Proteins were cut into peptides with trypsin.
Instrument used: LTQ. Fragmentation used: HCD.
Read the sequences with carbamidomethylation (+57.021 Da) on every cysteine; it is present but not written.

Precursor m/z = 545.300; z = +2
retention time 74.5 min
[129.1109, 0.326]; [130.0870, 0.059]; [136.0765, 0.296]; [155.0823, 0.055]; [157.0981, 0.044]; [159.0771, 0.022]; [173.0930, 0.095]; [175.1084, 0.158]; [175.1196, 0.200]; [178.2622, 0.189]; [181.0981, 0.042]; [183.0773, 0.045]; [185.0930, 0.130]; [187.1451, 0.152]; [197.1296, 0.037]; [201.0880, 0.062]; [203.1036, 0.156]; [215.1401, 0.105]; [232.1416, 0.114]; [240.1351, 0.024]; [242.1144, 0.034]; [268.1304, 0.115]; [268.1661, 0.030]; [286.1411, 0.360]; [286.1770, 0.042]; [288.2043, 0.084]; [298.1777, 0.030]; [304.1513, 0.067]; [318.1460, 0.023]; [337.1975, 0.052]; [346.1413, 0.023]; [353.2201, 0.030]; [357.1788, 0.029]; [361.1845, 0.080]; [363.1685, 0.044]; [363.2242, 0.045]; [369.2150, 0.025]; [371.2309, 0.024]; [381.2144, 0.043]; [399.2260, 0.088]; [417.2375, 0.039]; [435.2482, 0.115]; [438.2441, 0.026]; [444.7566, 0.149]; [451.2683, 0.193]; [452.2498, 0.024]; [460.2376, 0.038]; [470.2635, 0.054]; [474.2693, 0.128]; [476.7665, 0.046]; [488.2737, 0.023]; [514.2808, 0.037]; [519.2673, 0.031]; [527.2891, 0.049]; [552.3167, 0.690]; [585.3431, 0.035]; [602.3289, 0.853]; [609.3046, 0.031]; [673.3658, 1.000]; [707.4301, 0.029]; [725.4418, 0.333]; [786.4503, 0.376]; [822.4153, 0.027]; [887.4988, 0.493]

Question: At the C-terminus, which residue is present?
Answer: It is arginine (R).

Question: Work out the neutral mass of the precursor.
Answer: 1088.585 Da, obtained as 2 × (m/z − 1.00728).

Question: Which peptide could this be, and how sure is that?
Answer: TTTLAGAIEGR
Estimated confidence: 99%

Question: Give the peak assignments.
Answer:
* 175.11 = a2
* 175.12 = y1
* 185.09 = b2-H2O
* 187.15 = int. TL-CO
* 197.13 = int. TL-H2O
* 203.10 = b2
* 215.14 = int. TL
* 232.14 = y2
* 268.17 = int. TLA-H2O
* 286.14 = b3-H2O
* 286.18 = int. TLA
* 304.15 = b3
* 361.18 = y3
* 399.23 = b4-H2O
* 417.24 = b4
* 435.25 = y9-H2O^2
* 470.26 = b5-H2O
* 474.27 = y4
* 488.27 = b5
* 527.29 = b6-H2O
* 602.33 = y6
* 673.37 = y7
* 786.45 = y8
* 887.50 = y9

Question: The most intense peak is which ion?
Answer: The identity of the m/z 673.3658 peak is y7: the last 7 residues (AGAIEGR), charge 1+.

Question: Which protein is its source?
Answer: Hypothetical conserved protein (RHE_CH02340, Q2K7R6), residues 1433 to 1443.

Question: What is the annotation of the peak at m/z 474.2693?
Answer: The peak at m/z 474.2693 comes from y4, that is, the last 4 residues (IEGR), charge 1+.